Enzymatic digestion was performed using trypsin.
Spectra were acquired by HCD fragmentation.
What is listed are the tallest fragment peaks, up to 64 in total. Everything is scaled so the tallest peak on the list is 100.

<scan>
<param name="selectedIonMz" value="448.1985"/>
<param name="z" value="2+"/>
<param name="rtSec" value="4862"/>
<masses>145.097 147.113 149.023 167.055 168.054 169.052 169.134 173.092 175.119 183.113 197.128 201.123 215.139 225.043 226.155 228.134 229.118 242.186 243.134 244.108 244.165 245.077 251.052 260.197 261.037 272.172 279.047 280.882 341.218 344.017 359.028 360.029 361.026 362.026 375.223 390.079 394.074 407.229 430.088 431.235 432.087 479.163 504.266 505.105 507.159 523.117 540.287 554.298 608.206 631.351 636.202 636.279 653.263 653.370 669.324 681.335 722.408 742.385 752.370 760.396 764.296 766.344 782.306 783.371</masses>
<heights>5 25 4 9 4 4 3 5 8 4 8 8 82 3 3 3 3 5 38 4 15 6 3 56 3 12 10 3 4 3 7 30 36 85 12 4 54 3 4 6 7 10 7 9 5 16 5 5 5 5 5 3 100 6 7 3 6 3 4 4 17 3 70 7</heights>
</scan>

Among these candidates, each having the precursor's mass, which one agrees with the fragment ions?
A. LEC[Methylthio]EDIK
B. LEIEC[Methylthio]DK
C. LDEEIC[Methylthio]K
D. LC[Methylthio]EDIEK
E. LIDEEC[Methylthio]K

Best fit: A
The b and y ions that match come to 8 for A, 4 for B, 3 for C, 4 for D and 2 for E.

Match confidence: 0.99
Fragment ions: 147.113 -> y1, 201.123 -> int(DI-CO), 215.139 -> a2, 229.118 -> int(DI), 242.186 -> y2-H2O, 243.134 -> b2, 245.077 -> int(ED), 251.052 -> int(EC[Methylthio]-CO), 260.197 -> y2, 261.037 -> int(EC[Methylthio]-H2O), 279.047 -> int(EC[Methylthio]), 375.223 -> y3, 394.074 -> int(C[Methylthio]ED), 504.266 -> y4, 507.159 -> int(C[Methylthio]EDI), 523.117 -> int(EC[Methylthio]ED), 608.206 -> a5, 636.202 -> b5, 653.263 -> y5, 764.296 -> y6-H2O, 782.306 -> y6